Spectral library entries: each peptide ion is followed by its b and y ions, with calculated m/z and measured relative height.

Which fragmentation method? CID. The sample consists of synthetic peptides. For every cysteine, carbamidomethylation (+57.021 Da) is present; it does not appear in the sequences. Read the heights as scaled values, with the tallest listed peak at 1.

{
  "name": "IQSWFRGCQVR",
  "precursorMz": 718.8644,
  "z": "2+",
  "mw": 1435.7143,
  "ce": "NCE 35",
  "peak_list": [[242.150, 0.18, "b2"], [274.187, 0.08, "y2"], [310.153, 0.02, "y5^2+"], [329.182, 0.14, "b3"], [388.203, 0.04, "y6^2+"], [402.246, 0.10, "y3"], [461.737, 0.10, "y7^2+"], [515.261, 0.06, "b4"], [518.245, 0.08, "b8^2+"], [554.777, 0.24, "y8^2+"], [562.277, 0.16, "y4"], [582.274, 0.06, "b9^2+"], [598.293, 0.27, "y9^2+"], [619.298, 1.00, "y5"], [662.330, 0.41, "b5"], [775.399, 0.06, "y6"], [818.431, 0.43, "b6"], [875.452, 0.10, "b7"], [922.468, 0.14, "y7"], [1035.483, 0.16, "b8"], [1163.542, 0.22, "b9"], [1195.579, 0.06, "y9"], [1262.610, 0.63, "b10"]]
}

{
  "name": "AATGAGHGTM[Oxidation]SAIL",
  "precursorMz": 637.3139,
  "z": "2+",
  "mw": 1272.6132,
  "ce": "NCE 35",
  "peak_list": [[245.186, 0.06, "y2"], [479.706, 0.04, "b11^2+"], [515.753, 0.50, "y11^2+"], [550.291, 0.02, "y5"], [566.268, 0.05, "b7"], [571.767, 1.00, "b13^2+"], [601.795, 0.05, "y13^2+"], [871.373, 0.02, "b10"], [902.440, 0.01, "y9"], [958.405, 0.01, "b11"], [1029.442, 0.31, "b12"], [1030.499, 0.16, "y11"], [1142.526, 0.01, "b13"]]
}

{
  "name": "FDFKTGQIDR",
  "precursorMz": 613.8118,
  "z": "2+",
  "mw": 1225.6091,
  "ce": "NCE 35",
  "peak_list": [[175.119, 0.02, "y1"], [263.103, 0.06, "b2"], [290.146, 0.02, "y2"], [403.230, 0.04, "y3"], [409.230, 0.08, "y7^2+"], [410.171, 0.07, "b3"], [482.764, 1.00, "y8^2+"], [531.289, 0.05, "y4"], [538.266, 0.05, "b4"], [540.278, 0.07, "y9^2+"], [588.310, 0.33, "y5"], [639.314, 0.08, "b5"], [689.358, 0.77, "y6"], [696.335, 0.01, "b6"], [817.453, 0.12, "y7"], [824.394, 0.01, "b7"], [937.478, 0.01, "b8"], [964.521, 0.04, "y8"], [1052.505, 0.06, "b9"]]
}

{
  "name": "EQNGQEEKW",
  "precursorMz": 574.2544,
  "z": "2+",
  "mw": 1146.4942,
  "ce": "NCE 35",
  "peak_list": [[205.097, 0.59, "y1"], [258.108, 0.06, "b2"], [333.192, 0.55, "y2"], [372.151, 0.03, "b3"], [388.682, 0.03, "y6^2+"], [429.173, 0.01, "b4"], [445.704, 0.07, "y7^2+"], [462.235, 0.16, "y3"], [472.209, 0.46, "b8^2+"], [509.733, 0.04, "y8^2+"], [557.231, 1.00, "b5"], [591.277, 0.23, "y4"], [686.274, 0.04, "b6"], [719.336, 0.04, "y5"], [776.357, 0.28, "y6"], [815.317, 0.07, "b7"], [890.400, 0.17, "y7"], [943.412, 0.16, "b8"]]
}

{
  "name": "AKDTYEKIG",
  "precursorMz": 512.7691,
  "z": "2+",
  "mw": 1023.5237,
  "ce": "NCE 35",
  "peak_list": [[189.123, 0.08, "y2"], [200.139, 0.14, "b2"], [315.166, 0.09, "b3"], [317.218, 0.05, "y3"], [355.690, 0.02, "y6^2+"], [413.203, 0.05, "y7^2+"], [416.214, 0.05, "b4"], [446.261, 0.18, "y4"], [475.253, 1.00, "b8^2+"], [477.251, 0.15, "y8^2+"], [579.277, 0.03, "b5"], [609.324, 0.08, "y5"], [708.320, 0.08, "b6"], [710.372, 0.17, "y6"], [825.399, 0.44, "y7"], [836.415, 0.30, "b7"]]
}

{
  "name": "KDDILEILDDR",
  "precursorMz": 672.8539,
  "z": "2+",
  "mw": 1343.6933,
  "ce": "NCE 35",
  "peak_list": [[244.129, 0.09, "b2"], [290.146, 0.77, "y2"], [357.687, 0.03, "b6^2+"], [359.156, 0.12, "b3"], [405.173, 0.11, "y3"], [470.771, 0.02, "b8^2+"], [472.240, 0.10, "b4"], [518.257, 0.26, "y4"], [585.324, 0.14, "b5"], [585.798, 0.04, "b10^2+"], [631.341, 0.41, "y5"], [714.367, 0.15, "b6"], [760.384, 0.58, "y6"], [827.451, 0.20, "b7"], [873.468, 0.77, "y7"], [940.535, 0.13, "b8"], [986.552, 0.28, "y8"], [1055.562, 1.00, "b9"], [1101.579, 0.26, "y9"], [1170.589, 0.14, "b10"], [1216.606, 0.47, "y10"]]
}

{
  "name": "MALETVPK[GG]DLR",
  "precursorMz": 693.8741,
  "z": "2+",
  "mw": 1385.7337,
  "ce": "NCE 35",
  "peak_list": [[288.203, 0.11, "y2"], [316.169, 0.04, "b3"], [371.714, 0.06, "y5^2+"], [403.230, 0.02, "y3"], [421.248, 0.01, "y6^2+"], [445.212, 0.07, "b4"], [471.772, 0.02, "y7^2+"], [492.763, 0.01, "b8^2+"], [536.293, 0.02, "y8^2+"], [546.259, 0.07, "b5"], [550.276, 0.01, "b9^2+"], [592.835, 0.15, "y9^2+"], [606.818, 0.05, "b10^2+"], [628.354, 0.19, "y10^2+"], [645.328, 0.20, "b6"], [742.380, 1.00, "b7"], [841.489, 0.15, "y6"], [942.537, 0.19, "y7"], [984.518, 0.01, "b8"], [1071.579, 0.07, "y8"], [1099.545, 0.10, "b9"], [1212.629, 0.02, "b10"]]
}